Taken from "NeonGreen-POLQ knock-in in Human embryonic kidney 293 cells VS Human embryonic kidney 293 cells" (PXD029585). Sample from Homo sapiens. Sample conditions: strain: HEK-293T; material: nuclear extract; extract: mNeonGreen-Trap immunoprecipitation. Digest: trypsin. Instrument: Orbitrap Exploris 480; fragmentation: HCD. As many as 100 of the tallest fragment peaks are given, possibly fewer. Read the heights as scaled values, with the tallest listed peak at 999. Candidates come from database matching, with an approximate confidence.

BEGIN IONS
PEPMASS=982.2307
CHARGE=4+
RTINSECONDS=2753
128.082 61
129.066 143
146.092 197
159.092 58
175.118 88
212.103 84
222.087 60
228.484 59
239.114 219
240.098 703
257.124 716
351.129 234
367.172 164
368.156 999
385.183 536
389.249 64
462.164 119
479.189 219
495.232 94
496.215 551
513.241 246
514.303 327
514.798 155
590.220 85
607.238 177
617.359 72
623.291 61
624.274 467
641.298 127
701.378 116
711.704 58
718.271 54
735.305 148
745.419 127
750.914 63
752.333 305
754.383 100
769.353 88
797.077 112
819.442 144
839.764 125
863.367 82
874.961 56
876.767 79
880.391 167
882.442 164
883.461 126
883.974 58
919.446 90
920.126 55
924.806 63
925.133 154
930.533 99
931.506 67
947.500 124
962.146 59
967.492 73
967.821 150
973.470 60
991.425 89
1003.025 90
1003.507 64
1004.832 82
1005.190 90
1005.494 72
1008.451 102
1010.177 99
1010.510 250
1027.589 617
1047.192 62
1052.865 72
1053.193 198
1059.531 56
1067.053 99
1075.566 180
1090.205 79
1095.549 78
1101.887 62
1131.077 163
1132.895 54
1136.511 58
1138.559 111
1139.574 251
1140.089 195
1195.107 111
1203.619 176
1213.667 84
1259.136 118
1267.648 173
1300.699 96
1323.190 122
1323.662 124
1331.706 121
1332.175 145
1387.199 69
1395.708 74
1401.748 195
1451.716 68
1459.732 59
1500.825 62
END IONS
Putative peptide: [Gln->pyro-Glu]-QQQQQQQQQQQQQQQQQQHVTSWPGKQVETLR
Confidence in the match: firm, 99%
PTMs: cyclisation to pyroglutamate on the N-terminus
Molecular formula: C163H257N57O57
Calculated mass: 3924.8964 Da
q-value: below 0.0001
Protein: Vascular endothelial zinc finger 1 (VEZF1, Q14119)
Protein positions: 337-368
Taxon: Homo sapiens
Observed mass: 3924.894 Da
Labelled peaks:
y1: 175.118
y3: 389.249
y5: 617.359
y6: 745.419
y8: 930.533
y9: 1027.589
y9++: 514.303
y10: 1213.667
y11: 1300.699
y12: 1401.748
y12++: 701.378
y13: 1500.825
y13++: 750.914
y14++: 819.442
y16++: 947.500
y18++: 1075.566
y20++: 1203.619
y21++: 1267.648
y23++: 1395.708
y24++: 1459.732
b2: 240.098
b3: 368.156
b4: 496.215
b5: 624.274
b6: 752.333
b7: 880.391
b8: 1008.451
b9: 1136.511
y15-NH3++: 874.961
y17-NH3++: 1003.025
y18-NH3++: 1067.053
y19-NH3++: 1131.077
y20-NH3++: 1195.107
y21-NH3++: 1259.136
y23-NH3++: 1387.199
b2-H2O: 222.087
b3-NH3: 351.129
b4-NH3: 479.189
b6-NH3: 735.305
b7-NH3: 863.367
b8-NH3: 991.425
a2: 212.103
int. QQ: 257.124
int. QQQ: 385.183
int. QQQQ: 513.241
imm W: 159.092